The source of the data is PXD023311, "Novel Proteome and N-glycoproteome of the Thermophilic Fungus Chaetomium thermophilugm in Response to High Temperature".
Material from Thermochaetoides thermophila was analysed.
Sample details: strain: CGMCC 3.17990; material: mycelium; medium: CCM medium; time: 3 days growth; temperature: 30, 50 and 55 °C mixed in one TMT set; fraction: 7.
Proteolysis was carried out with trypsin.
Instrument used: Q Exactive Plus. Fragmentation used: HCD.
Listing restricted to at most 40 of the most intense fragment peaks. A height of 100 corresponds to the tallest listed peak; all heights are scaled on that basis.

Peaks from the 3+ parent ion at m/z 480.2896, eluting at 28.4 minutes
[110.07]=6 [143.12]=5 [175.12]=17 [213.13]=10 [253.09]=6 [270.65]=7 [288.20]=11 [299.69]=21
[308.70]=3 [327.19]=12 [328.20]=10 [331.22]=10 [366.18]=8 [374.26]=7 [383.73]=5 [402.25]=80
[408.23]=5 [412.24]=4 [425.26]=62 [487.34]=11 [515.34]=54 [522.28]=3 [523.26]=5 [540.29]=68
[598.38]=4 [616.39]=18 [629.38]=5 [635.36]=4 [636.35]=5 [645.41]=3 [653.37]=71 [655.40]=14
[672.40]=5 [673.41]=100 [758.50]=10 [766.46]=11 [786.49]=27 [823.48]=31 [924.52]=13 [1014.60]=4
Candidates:
#1 [TMT6plex]-TAITGLLDHLR - 99%
Mods: a TMT 6/10/11-plex tag on the N-terminus | Formula: C61[13C]4H112N17[15N]O18 | Calculated mass: 1437.8507 Da | Matched intensity: 94% | Bonds covered: 10 of 10 | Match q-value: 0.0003 | From protein: cellulase (CTHT_0055880, G0SC45) | Location: 339-349
Peak annotations: imm. H (110.07), y1 (175.12), y3 2+ (213.13), internal-DH (253.09), y4 2+ (270.65), y2 (288.20), y5 2+ (327.19), b1 (331.22), internal-LDH (366.18), a2 (374.26), y6 2+ (383.73), b2 (402.25), y3-NH3 (408.23), y7 2+ (412.24), y3 (425.26), a3 (487.34), b3 (515.34), y4-H2O (522.28), y4-NH3 (523.26), y4 (540.29), b4-H2O (598.38), b4 (616.39), y5-H2O (635.36), y5-NH3 (636.35), a5 (645.41), y5 (653.37), b5-H2O (655.40), b5 (673.41), a6 (758.50), y6 (766.46), b6 (786.49), y7 (823.48), y8 (924.52), b8 (1014.60)